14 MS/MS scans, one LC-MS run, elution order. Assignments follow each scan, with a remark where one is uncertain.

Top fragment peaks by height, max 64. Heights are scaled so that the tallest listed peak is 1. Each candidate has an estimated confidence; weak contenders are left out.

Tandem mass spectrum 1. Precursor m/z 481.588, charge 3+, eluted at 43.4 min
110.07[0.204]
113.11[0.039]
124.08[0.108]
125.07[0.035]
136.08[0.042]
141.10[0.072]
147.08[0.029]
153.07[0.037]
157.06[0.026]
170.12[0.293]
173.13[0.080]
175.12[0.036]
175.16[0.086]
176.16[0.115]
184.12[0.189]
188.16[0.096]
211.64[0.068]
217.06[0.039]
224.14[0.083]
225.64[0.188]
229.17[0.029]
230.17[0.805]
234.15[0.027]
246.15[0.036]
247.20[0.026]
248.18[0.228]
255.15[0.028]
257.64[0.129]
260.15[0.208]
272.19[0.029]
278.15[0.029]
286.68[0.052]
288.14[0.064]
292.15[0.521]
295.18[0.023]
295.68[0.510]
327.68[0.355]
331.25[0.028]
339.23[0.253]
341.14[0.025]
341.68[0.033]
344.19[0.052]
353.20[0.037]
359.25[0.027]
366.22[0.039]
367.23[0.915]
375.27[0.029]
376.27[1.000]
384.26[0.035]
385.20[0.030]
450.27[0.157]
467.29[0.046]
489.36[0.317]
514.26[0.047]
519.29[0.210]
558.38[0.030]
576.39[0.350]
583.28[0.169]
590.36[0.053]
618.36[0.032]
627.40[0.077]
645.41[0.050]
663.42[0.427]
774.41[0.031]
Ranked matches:
- (tmt)-HM(ox)S(ph)VSSIK(tmt)	firm, 99%
Calculated mass: 1441.7406 Da
Matched intensity: 60%
Bond coverage: 7 of 7
Peak labels: 110.07 H immonium | 184.12 b1++ | 230.17 tag ion | 257.64 b2++ | 292.15 b3-H3PO4++ | 339.23 a1 | 341.14 b3++ | 341.68 b4-H3PO4++ | 359.25 y1-NH3 | 367.23 b1 | 376.27 y1 | 385.20 b5-H3PO4++ | 450.27 b2-CH4SO | 489.36 y2 | 514.26 b2 | 558.38 y3-H2O | 576.39 y3 | 583.28 b3-H3PO4 | 645.41 y4-H2O | 663.42 y4

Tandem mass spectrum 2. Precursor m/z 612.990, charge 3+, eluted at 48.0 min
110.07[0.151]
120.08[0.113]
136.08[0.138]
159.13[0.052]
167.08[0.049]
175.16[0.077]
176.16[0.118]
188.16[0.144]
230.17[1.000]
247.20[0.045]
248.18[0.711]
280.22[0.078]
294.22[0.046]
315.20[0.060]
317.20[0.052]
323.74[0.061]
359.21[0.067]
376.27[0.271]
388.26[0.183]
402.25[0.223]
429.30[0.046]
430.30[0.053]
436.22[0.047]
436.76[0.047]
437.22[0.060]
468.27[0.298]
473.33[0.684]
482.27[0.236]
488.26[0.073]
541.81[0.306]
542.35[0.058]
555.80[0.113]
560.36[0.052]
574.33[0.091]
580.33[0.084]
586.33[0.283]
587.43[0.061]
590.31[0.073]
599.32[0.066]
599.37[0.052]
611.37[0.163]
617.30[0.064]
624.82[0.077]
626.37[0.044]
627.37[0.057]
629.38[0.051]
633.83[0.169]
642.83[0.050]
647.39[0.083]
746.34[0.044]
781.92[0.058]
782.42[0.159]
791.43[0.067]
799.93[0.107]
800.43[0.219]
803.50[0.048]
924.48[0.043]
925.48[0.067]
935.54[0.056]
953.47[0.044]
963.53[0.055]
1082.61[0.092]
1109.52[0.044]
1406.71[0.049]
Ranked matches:
- (tmt)-K(tmt)SEC(cam)FS(ph)SPK(tmt)	fair, 70%
- (tmt)-K(tmt)SEC(cam)FSS(ph)PK(tmt)	speculative, 30%
Same sequence; the site is what is uncertain.
Peak labels (top candidate): 120.08 F immonium | 230.17 tag ion | 294.22 b1++ | 376.27 y1 | 402.25 b3++ | 473.33 y2 | 482.27 b4++ | 542.35 y3-H2O | 555.80 b5++ | 560.36 y3 | 580.33 precursor-H3PO4+++ | 587.43 b1 | 590.31 b6-H3PO4++ | 629.38 y4-H3PO4 | 633.83 b7-H3PO4++ | 803.50 b3 | 935.54 a4 | 963.53 b4

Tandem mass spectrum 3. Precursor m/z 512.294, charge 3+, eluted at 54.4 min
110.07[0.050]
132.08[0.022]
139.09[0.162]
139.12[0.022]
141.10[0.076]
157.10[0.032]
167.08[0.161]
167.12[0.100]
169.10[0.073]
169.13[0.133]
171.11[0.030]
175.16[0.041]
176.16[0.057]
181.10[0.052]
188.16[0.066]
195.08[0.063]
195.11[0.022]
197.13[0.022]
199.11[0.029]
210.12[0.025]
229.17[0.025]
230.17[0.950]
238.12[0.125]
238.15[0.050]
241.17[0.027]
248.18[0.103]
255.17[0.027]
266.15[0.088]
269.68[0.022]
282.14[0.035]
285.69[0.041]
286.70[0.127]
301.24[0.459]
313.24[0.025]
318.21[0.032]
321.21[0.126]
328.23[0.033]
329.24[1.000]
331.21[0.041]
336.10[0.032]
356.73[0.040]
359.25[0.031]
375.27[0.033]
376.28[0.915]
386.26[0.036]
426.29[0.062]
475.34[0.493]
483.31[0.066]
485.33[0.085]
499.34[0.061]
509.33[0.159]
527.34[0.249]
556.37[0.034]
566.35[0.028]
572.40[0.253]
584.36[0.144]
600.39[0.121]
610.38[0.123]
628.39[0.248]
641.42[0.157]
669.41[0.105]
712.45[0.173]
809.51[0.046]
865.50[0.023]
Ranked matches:
- (tmt)-VPTTPAS(ph)PVK(tmt)	firm, 99%
Calculated mass: 1533.8573 Da
Matched intensity: 76%
Bond coverage: 7 of 9
Peak labels: 141.10 PA-CO internal | 169.10 PA internal | 169.13 PV-CO internal | 171.11 PT-CO internal | 181.10 PT-H2O internal | 197.13 PV internal | 199.11 PT internal | 230.17 tag ion | 286.70 y3++ | 301.24 a1 | 321.21 y4-H3PO4++ | 329.24 b1 | 336.10 PAS(ph) internal | 356.73 y5-H3PO4++ | 359.25 y1-NH3 | 376.28 y1 | 426.29 b2 | 475.34 y2 | 499.34 a3 | 509.33 b3-H2O | 527.34 b3 | 572.40 y3 | 600.39 a4 | 610.38 b4-H2O | 628.39 b4 | 641.42 y4-H3PO4 | 712.45 y5-H3PO4 | 809.51 y6-H3PO4 | 865.50 b7-H3PO4

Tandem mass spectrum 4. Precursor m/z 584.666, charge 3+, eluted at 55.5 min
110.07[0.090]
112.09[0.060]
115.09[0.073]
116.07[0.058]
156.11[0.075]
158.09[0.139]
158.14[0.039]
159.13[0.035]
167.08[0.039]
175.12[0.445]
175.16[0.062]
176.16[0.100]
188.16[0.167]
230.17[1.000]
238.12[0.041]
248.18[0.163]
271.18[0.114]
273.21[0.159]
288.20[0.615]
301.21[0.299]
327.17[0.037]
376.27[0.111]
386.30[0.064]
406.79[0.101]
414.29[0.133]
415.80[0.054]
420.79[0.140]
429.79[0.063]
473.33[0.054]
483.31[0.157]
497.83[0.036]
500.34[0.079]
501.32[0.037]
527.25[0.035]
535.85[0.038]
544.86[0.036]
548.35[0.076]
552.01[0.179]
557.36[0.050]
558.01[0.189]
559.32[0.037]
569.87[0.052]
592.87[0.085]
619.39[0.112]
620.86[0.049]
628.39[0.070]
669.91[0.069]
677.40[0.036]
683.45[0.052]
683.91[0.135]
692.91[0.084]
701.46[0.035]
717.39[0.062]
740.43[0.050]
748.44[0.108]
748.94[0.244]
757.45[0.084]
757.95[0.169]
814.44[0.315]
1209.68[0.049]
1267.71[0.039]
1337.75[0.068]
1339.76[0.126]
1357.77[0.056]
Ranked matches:
- (tmt)-ALS(ph)K(tmt)PGTAAELR	firm, 99%
Calculated mass: 1750.9748 Da
Matched intensity: 58%
Bond coverage: 7 of 11
Peak labels: 112.09 R-NH3 immonium | 158.09 y1-NH3 | 175.12 y1 | 230.17 tag ion | 271.18 y2-NH3 | 273.21 a1 | 288.20 y2 | 301.21 b1 | 327.17 PGTA internal | 386.30 a2 | 414.29 b2 | 420.79 b4-H3PO4++ | 483.31 b3-H3PO4 | 497.83 b6-H3PO4++ | 527.25 PGTAAE internal | 548.35 b7-H3PO4++ | 552.01 precursor-H3PO4+++ | 559.32 y5 | 619.39 b9-H3PO4++ | 620.86 y10-H3PO4++ | 677.40 y11-H3PO4++ | 683.91 b10-H3PO4++ | 717.39 y7 | 814.44 y8

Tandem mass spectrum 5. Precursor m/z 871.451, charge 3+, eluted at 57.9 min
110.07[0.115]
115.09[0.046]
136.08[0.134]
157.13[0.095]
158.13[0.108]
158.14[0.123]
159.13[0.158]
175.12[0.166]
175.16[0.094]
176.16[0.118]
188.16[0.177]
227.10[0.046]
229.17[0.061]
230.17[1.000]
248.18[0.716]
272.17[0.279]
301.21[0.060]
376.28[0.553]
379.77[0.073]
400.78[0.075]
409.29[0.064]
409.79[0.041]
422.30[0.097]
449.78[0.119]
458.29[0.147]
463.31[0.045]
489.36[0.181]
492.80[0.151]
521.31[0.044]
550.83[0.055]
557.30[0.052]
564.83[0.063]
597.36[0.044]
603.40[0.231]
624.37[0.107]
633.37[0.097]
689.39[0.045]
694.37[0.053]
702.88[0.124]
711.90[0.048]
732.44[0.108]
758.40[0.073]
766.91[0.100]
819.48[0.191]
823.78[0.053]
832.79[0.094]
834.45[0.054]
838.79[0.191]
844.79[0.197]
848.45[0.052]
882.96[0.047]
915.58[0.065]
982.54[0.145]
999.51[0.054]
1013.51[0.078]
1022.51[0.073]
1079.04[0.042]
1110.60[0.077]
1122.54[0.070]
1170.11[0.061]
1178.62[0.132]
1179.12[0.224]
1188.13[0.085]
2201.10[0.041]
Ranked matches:
- (tmt)-GK(tmt)RDS(ph)GSFEQYSENIK(tmt)	firm, 99%
Calculated mass: 2611.3252 Da
Matched intensity: 46%
Bond coverage: 9 of 15
Peak labels: 136.08 Y immonium | 230.17 tag ion | 376.28 y1 | 400.78 b3++ | 449.78 b4-NH3++ | 458.29 b4++ | 489.36 y2 | 492.80 b5-H3PO4++ | 521.31 b6-H3PO4++ | 564.83 b7-H3PO4++ | 603.40 y3 | 702.88 b9-H3PO4++ | 732.44 y4 | 766.91 b10-H3PO4++ | 819.48 y5 | 838.79 precursor-H3PO4+++ | 848.45 b11-H3PO4++ | 915.58 b4 | 982.54 y6 | 1013.51 b14-H3PO4++ | 1110.60 y7

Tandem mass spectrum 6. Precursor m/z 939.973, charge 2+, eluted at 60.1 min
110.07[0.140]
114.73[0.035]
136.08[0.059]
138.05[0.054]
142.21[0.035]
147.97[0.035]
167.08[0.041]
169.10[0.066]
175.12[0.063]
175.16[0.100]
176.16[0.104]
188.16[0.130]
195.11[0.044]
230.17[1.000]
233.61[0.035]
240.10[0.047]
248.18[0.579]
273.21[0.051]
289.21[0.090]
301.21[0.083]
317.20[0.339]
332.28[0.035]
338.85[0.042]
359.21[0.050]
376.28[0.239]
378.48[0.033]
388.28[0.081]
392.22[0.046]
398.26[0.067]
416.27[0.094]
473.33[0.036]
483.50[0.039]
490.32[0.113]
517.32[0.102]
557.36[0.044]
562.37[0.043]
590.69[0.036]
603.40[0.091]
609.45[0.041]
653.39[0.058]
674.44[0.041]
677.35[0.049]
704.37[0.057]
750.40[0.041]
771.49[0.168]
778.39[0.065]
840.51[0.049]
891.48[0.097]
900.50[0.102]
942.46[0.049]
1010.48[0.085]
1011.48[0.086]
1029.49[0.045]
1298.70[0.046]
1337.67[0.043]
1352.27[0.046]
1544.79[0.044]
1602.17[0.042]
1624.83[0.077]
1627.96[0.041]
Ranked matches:
- (tmt)-SVTC(cam)TYS(ph)PALNK(tmt)	firm, 99%
Calculated mass: 1877.9364 Da
Matched intensity: 50%
Bond coverage: 10 of 11
Peak labels: 136.08 Y immonium | 230.17 tag ion | 289.21 a1 | 317.20 b1 | 376.28 y1 | 388.28 a2 | 398.26 b2-H2O | 416.27 b2 | 490.32 y2 | 517.32 b3 | 603.40 y3 | 674.44 y4 | 677.35 b4 | 750.40 a5 | 771.49 y5 | 778.39 b5 | 840.51 y6-H3PO4 | 1010.48 b7-H3PO4 | 1011.48 b7-H3PO4 iso1

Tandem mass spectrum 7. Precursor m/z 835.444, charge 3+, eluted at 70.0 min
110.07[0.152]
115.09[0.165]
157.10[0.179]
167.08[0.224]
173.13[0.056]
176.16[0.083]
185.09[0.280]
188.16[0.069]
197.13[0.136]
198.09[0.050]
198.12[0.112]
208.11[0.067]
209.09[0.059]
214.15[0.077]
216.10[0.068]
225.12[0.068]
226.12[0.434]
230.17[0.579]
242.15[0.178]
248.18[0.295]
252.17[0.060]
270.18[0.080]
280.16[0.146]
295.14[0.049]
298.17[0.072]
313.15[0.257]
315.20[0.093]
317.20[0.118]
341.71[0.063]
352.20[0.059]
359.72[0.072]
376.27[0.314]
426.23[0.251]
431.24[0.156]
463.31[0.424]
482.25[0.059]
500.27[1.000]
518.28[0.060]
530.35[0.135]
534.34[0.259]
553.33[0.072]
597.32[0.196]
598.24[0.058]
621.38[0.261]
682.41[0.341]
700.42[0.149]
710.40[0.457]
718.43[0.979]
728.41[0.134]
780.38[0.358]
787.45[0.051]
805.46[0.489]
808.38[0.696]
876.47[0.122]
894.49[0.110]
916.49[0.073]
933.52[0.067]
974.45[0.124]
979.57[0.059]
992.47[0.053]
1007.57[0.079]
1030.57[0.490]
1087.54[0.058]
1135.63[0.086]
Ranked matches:
- (tmt)-SNS(ph)PLPSIQLQPQSPSASK(tmt)	firm, 99%
Calculated mass: 2503.3089 Da
Matched intensity: 80%
Bond coverage: 13 of 18
Peak labels: 157.10 PS-CO internal | 167.08 PS-H2O internal | 185.09 PS internal | 198.09 QS-H2O internal | 198.12 QP-CO internal | 214.15 IQ-CO internal | 216.10 QS internal | 226.12 QP internal | 230.17 tag ion | 242.15 IQ internal | 280.16 LPS-H2O internal | 295.14 PQS-H2O internal | 298.17 LPS internal | 313.15 PQS internal | 317.20 b1 | 359.72 y5++ | 376.27 y1 | 426.23 PSIQ internal | 431.24 b2 | 463.31 y2 | 500.27 b3-H3PO4 | 534.34 y3 | 597.32 b4-H3PO4 | 598.24 b3 | 621.38 y4 | 700.42 y5-H2O | 710.40 b5-H3PO4 | 718.43 y5 | 780.38 a5 | 787.45 y6-H2O | 805.46 y6 | 808.38 b5 | 894.49 b7-H3PO4 | 916.49 y7-NH3 | 933.52 y7 | 974.45 b7-H2O | 992.47 b7 | 1007.57 b8-H3PO4 | 1030.57 y8 | 1087.54 b8-H2O | 1135.63 b9-H3PO4

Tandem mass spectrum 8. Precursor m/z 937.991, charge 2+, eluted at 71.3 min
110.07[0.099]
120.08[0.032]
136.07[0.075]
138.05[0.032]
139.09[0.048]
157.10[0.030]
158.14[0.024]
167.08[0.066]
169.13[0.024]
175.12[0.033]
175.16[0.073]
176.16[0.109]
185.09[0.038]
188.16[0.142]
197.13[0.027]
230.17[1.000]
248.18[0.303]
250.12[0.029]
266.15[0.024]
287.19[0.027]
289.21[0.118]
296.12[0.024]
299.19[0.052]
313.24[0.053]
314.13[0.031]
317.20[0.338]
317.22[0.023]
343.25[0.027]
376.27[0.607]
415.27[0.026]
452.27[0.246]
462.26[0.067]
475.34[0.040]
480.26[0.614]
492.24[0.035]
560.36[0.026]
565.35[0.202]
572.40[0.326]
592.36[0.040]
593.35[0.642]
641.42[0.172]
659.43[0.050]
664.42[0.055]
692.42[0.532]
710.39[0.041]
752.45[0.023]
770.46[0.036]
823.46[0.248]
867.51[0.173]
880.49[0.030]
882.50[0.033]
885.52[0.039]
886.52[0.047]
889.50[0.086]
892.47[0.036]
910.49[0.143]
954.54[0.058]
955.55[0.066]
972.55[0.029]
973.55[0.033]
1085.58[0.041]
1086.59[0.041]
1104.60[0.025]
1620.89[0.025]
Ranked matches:
- (tmt)-SYIVMSPES(ph)PVK(tmt)	good, 90%
- (tmt)-SYIVMS(ph)PESPVK(tmt)	speculative, 10%
Same sequence; the site is what is uncertain.
Calculated mass: 1873.9666 Da
Matched intensity: 79%
Bond coverage: 9 of 11
Peak labels (top candidate): 136.07 Y immonium | 157.10 SP-CO internal | 167.08 SP-H2O internal | 169.13 PV-CO internal | 185.09 SP internal | 197.13 PV internal | 230.17 tag ion | 289.21 a1 | 296.12 SPE-H2O internal | 314.13 SPE internal | 317.20 b1 | 376.27 y1 | 452.27 a2 | 462.26 b2-H2O | 475.34 y2 | 480.26 b2 | 565.35 a3 | 572.40 y3 | 593.35 b3 | 641.42 y4-H3PO4 | 664.42 a4 | 692.42 b4 | 770.46 y5-H3PO4 | 823.46 b5 | 867.51 y6-H3PO4 | 882.50 a6 | 892.47 b6-H2O | 910.49 b6 | 954.54 y7-H3PO4 | 955.55 y7-H3PO4 iso1 | 1085.58 y8-H3PO4 | 1086.59 y8-H3PO4 iso1

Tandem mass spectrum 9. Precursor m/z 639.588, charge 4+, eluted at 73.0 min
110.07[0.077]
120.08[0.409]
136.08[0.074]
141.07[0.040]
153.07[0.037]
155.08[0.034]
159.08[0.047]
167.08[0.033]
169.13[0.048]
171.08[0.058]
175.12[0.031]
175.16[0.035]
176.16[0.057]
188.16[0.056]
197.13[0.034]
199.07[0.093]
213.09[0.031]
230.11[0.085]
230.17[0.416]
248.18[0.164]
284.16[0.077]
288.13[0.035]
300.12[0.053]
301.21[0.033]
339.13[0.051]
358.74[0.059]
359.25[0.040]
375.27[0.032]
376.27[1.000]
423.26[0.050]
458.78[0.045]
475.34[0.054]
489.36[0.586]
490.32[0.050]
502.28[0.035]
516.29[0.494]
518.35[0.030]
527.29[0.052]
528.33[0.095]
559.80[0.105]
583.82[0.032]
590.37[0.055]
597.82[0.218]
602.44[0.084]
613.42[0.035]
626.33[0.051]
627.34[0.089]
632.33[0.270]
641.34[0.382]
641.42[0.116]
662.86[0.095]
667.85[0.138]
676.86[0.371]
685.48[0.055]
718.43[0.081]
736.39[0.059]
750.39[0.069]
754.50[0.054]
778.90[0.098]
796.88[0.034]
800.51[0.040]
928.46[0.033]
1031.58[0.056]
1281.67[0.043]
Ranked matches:
- (tmt)-K(tmt)EEADYSAFGTDT(ph)LIK(tmt)	good, 90%
- (tmt)-K(tmt)EEADYSAFGT(ph)DTLIK(tmt)	speculative, 10%
Same sequence; the site is what is uncertain.
Calculated mass: 2554.3176 Da
Matched intensity: 69%
Bond coverage: 12 of 15
Peak labels (top candidate): 120.08 F immonium | 136.08 Y immonium | 141.07 SA-H2O internal | 159.08 SA internal | 230.17 tag ion | 358.74 b2++ | 359.25 y1-NH3 | 376.27 y1 | 423.26 b3++ | 458.78 b4++ | 489.36 y2 | 516.29 b5++ | 597.82 b6++ | 602.44 y3 | 632.33 b7-H2O++ | 641.34 b7++ | 667.85 b8-H2O++ | 676.86 b8++ | 685.48 y4-H3PO4 | 750.39 b9++ | 778.90 b10++ | 800.51 y5-H3PO4 | 928.46 b13-H3PO4++ | 1031.58 b5 | 1281.67 b7

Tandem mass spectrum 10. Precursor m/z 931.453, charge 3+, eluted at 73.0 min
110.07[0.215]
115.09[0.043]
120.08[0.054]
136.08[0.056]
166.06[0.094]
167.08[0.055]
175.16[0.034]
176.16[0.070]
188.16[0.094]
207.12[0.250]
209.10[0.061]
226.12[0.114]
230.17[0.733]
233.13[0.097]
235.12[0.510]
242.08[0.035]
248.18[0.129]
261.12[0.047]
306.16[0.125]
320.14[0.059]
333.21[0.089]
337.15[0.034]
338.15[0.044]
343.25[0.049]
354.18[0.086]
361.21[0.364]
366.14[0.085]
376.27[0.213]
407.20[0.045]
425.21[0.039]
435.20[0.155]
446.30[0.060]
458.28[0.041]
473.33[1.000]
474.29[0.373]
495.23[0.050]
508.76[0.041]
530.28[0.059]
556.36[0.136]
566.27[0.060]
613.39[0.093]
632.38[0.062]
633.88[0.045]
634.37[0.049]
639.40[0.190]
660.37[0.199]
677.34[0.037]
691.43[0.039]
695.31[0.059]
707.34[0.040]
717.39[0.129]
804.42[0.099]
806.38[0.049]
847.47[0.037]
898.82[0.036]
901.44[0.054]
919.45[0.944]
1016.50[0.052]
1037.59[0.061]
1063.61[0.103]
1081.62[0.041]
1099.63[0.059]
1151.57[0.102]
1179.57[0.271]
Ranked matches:
- (tmt)-MLWGSDPYPHAEPQQATT(ph)PK(tmt)	good, 95%
Calculated mass: 2791.3446 Da
Matched intensity: 80%
Bond coverage: 11 of 19
Peak labels: 110.07 H immonium | 136.08 Y immonium | 207.12 PH-CO internal | 209.10 HA internal | 226.12 PQ internal | 230.17 tag ion | 233.13 PY-CO internal | 235.12 PH internal | 261.12 PY internal | 306.16 PHA internal | 320.14 HAE-H2O internal | 333.21 a1 | 338.15 HAE internal | 354.18 PQQ internal | 361.21 b1 | 376.27 y1 | 425.21 PQQA internal | 435.20 PHAE internal | 446.30 a2 | 473.33 y2 | 474.29 b2 | 495.23 PYPH internal | 556.36 y3-H3PO4 | 566.27 PYPHA internal | 632.38 a3 | 660.37 b3 | 695.31 PYPHAE internal | 707.34 b10++ | 717.39 b4 | 804.42 b5 | 901.44 b6-H2O | 919.45 b6 | 1016.50 b7 | 1081.62 y8-H3PO4 | 1151.57 a8 | 1179.57 b8

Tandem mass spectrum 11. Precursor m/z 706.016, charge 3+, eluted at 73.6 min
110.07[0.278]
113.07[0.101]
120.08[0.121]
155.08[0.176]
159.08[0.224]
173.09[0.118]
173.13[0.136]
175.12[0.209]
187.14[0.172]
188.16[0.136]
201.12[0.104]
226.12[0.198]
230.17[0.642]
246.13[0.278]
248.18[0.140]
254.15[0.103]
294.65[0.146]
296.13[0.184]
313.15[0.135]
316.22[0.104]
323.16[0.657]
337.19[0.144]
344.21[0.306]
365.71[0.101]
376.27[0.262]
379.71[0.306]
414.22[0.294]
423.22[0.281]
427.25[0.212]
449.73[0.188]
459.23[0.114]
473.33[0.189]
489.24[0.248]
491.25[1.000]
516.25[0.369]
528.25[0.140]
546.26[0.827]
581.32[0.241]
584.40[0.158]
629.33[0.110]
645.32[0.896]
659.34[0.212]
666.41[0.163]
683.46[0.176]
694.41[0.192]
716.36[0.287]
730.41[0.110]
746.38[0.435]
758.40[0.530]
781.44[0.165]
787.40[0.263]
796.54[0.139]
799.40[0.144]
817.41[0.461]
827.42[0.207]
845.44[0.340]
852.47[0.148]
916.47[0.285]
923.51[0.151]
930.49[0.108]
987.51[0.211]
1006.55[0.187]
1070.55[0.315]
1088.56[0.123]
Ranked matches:
- (tmt)-NM(ox)PGLSAATLASLGGTSS(ph)R	tentative, 45%
- (tmt)-NM(ox)PGLSAATLASLGGTS(ph)SR	speculative, 30%
- (tmt)-NM(ox)PGLSAATLASLGGT(ph)SSR	speculative, 25%
Same sequence; the site is what is uncertain.
Peak labels (top candidate): 155.08 PG internal | 159.08 SA internal | 173.09 AT internal | 173.13 LS-CO internal | 175.12 y1 | 201.12 LS internal | 230.17 tag ion | 316.22 a1 | 344.21 b1 | 427.25 b2-CH4SO | 489.24 y5-H3PO4 | 491.25 b2 | 546.26 y6-H3PO4 | 581.32 b4-CH4SO | 645.32 b4 | 659.34 y7-H3PO4 | 694.41 b5-CH4SO | 730.41 a5 | 746.38 y8-H3PO4 | 758.40 b5 | 781.44 b6-CH4SO | 817.41 y9-H3PO4 | 827.42 b6-H2O | 845.44 b6 | 852.47 b7-CH4SO | 916.47 b7 | 923.51 b8-CH4SO | 930.49 y10-H3PO4 | 987.51 b8 | 1070.55 b9-H2O | 1088.56 b9

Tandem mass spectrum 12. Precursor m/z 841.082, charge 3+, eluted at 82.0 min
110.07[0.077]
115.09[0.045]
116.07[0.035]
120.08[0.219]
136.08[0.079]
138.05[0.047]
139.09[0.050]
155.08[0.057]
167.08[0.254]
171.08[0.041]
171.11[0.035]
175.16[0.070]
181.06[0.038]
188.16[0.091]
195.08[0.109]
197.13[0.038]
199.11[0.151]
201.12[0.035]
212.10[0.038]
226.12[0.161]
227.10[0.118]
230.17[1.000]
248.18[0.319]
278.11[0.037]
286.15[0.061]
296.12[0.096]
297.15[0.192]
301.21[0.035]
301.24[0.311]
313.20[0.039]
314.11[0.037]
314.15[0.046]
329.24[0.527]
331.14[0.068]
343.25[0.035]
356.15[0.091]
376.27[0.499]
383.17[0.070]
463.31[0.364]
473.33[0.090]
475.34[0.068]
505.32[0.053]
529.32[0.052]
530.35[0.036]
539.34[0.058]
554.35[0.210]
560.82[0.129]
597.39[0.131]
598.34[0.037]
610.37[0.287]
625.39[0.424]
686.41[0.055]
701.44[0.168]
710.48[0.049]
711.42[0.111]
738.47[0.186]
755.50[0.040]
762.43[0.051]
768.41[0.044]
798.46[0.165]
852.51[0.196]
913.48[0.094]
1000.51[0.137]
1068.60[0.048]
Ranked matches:
- (tmt)-VPQALNFS(ph)PEESDSTFSK(tmt)	firm, 99%
Calculated mass: 2520.2191 Da
Matched intensity: 66%
Bond coverage: 12 of 17
Peak labels: 120.08 F immonium | 199.11 PE-CO internal | 226.12 PQ internal | 227.10 PE internal | 230.17 tag ion | 297.15 PQA internal | 301.24 a1 | 329.24 b1 | 356.15 PEE internal | 376.27 y1 | 463.31 y2 | 554.35 b3 | 597.39 a4 | 610.37 y3 | 625.39 b4 | 710.48 a5 | 711.42 y4 | 738.47 b5 | 798.46 y5 | 852.51 b6 | 913.48 y6 | 1000.51 y7 | 1068.60 b8-H3PO4

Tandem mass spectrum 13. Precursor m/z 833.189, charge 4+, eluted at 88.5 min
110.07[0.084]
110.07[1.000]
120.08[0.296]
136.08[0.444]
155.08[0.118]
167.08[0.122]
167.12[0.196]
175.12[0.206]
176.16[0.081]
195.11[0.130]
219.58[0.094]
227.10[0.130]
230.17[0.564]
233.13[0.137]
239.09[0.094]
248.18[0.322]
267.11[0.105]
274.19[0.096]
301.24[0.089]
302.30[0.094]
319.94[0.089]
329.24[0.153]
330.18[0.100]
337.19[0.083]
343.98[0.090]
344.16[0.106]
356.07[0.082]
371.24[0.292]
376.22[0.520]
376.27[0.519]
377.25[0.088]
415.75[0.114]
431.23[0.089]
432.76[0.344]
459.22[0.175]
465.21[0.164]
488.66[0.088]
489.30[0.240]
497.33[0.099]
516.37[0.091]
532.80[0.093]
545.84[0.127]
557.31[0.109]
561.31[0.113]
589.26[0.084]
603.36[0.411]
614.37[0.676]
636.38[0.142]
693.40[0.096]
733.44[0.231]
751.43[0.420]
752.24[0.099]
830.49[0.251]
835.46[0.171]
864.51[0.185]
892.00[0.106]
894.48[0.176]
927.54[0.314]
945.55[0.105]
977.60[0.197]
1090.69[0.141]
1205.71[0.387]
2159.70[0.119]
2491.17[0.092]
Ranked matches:
- (tmt)-VLGDHLLLDPTHELPPYTPPPM(ox)LS(ph)PVR	fair, 80%
- (tmt)-VLGDHLLLDPTHELPPY(ph)TPPPM(ox)LSPVR	speculative, 10%
- (tmt)-VLGDHLLLDPTHELPPYT(ph)PPPM(ox)LSPVR	speculative, 10%
Same sequence; the site is what is uncertain.
Peak labels (top candidate): 110.07 H immonium | 136.08 Y immonium | 167.12 PP-CO internal | 175.12 y1 | 195.11 PP internal | 230.17 tag ion | 267.11 HE internal | 274.19 y2 | 301.24 a1 | 329.24 b1 | 371.24 y3 | 376.22 b5++ | 432.76 b6++ | 459.22 PPYT internal | 465.21 PTHE internal | 489.30 b7++ | 545.84 b8++ | 557.31 b13+++ | 603.36 b9++ | 614.37 b4 | 693.40 b11-H2O++ | 751.43 b5 | 835.46 b13++ | 864.51 b6 | 892.00 b14++ | 894.48 y8-H3PO4 | 977.60 b7 | 1205.71 b9

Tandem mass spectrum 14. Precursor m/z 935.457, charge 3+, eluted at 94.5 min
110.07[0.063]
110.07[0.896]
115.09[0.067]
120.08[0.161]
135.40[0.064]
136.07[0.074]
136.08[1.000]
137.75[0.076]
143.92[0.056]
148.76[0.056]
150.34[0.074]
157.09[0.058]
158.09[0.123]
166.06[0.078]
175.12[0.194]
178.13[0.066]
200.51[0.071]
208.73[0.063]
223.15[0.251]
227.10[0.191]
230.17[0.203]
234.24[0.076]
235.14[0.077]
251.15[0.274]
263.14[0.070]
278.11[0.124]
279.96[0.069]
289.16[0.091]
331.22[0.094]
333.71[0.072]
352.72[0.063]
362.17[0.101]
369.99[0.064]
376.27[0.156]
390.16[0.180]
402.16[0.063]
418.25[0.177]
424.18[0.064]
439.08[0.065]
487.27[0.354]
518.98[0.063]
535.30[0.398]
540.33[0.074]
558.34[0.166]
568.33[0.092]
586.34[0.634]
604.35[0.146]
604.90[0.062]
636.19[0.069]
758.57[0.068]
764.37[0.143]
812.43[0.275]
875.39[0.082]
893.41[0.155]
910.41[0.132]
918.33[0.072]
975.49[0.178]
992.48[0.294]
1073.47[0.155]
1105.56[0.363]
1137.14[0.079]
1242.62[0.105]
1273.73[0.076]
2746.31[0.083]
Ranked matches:
- (tmt)-TSS(ph)VPEYVYNLHLVENDFVGGR	firm, 98%
Calculated mass: 2803.3421 Da
Matched intensity: 73%
Bond coverage: 12 of 21
Peak labels: 110.07 H immonium | 120.08 F immonium | 136.08 Y immonium | 158.09 y1-NH3 | 175.12 y1 | 223.15 LH-CO internal | 227.10 PE internal | 230.17 tag ion | 235.14 YV-CO internal | 251.15 LH internal | 263.14 YV internal | 278.11 YN internal | 289.16 y3 | 331.22 b1 | 362.17 DFV internal | 390.16 PEY internal | 418.25 b2 | 487.27 b3-H3PO4 | 535.30 y5 | 586.34 b4-H3PO4 | 764.37 y7 | 812.43 b6-H3PO4 | 893.41 y8 | 910.41 b6 | 975.49 b7-H3PO4 | 992.48 y9 | 1073.47 b7 | 1105.56 y10 | 1242.62 y11

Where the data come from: The sample was taken from Homo sapiens. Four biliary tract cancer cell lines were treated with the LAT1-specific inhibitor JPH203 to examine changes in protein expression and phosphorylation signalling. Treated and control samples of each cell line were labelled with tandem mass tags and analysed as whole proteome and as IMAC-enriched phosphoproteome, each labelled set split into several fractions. Recorded for this sample: strain: KKU-213; material: biliary tract cancer cells; extract: IMAC phosphopeptide enrichment. Digestion enzyme: trypsin. Which instrument? Q Exactive.